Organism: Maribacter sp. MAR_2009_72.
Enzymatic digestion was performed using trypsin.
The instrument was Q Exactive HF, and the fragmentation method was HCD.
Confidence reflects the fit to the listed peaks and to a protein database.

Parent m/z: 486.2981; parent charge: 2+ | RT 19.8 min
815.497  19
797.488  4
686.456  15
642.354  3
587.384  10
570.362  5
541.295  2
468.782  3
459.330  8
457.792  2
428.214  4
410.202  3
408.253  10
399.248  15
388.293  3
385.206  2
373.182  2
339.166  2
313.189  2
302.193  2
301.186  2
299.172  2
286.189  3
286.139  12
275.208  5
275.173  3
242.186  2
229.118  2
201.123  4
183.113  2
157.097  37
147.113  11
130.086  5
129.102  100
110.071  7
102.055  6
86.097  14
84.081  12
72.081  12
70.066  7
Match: GVEVQALKK (high)
Chemical formula: C43H78N12O13
Monoisotopic mass: 970.5811 Da
Share of listed intensity explained: 89%
Backbone bonds with an ion: 8 of 8
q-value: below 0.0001
Labelled peaks: {"72.081": "immonium V", "84.081": "immonium K-17", "86.097": "immonium L/I", "102.055": "immonium E", "129.102": "a2", "130.086": "y1-17", "147.113": "y1", "157.097": "b2", "201.123": "internal VE-28", "229.118": "internal VE", "242.186": "internal LK", "275.208": "y2", "286.139": "b3", "299.172": "internal VQA", "313.189": "internal QAL", "385.206": "b4", "388.293": "y3", "399.248": "y7-18(2+)", "408.253": "y7(2+)", "428.214": "internal EVQA", "457.792": "y8(2+)", "459.330": "y4", "570.362": "y5-17", "587.384": "y5", "686.456": "y6", "797.488": "y7-18", "815.497": "y7"}